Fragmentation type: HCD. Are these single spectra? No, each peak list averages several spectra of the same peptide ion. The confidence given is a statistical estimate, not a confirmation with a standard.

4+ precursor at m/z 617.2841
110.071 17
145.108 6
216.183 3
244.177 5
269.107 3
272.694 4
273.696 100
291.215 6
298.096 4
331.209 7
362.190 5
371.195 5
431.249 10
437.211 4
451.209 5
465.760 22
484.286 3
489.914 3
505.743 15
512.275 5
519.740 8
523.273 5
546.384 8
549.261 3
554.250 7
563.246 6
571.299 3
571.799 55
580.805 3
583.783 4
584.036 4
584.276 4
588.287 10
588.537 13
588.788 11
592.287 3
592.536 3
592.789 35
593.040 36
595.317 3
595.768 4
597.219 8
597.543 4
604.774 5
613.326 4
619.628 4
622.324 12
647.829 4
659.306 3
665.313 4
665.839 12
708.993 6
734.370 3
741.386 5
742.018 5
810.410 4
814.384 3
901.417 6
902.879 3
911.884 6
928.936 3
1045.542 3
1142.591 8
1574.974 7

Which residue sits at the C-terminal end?
Lysine, i.e. K.

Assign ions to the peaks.
291.215 y1 +K[iTRAQ4plex], 546.384 y3 +VR, 273.696 y3(2+), 331.209 y4(2+) +D, 431.249 y6(2+) +AE, 244.177 b1 +[iTRAQ4plex]-V, 512.275 b3 +MH, 613.326 b4 +T, 741.386 b5 +Q, 371.195 b5(2+), 901.417 b6 +C[Carbamidomethyl], 451.209 b6(2+), 519.740 b7(2+) +H, 465.760 y7-H3PO4(2+), 505.743 y7-H2O(2+), 1045.542 y8-H3PO4, 523.273 y8-H3PO4(2+), 1142.591 y9-H3PO4, 571.799 y9-H3PO4(2+), 622.324 y10-H3PO4(2+), 665.839 y11-H3PO4(2+), 734.370 y12-H3PO4(2+), 814.384 y13-H3PO4(2+), 928.936 y15-H3PO4(2+), 595.317 b4-H2O, 362.190 b5-H2O(2+), 554.250 b8-H2O(2+), 604.774 b9-H2O(2+), 911.884 b15-H3PO4(2+), 216.183 a1, 484.286 a3, 592.789 parent-H3PO4(4+), 269.107 MH internal, 298.096 C[Carbamidomethyl]H internal, 110.071 Imm-H, 145.108 whole tag, 593.040 parent-H3PO4(4+) M+1

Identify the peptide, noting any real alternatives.
[iTRAQ4plex]-VMHTQC[Carbamidomethyl]HSTPDS[Phospho]AEDVRK[iTRAQ4plex] (confidence 0.95)

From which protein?
Alpha-2-HS-glycoprotein (Ahsg, P29699), residues 127 to 144.

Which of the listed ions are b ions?
b1, b3, b4, b5, b6 and b7.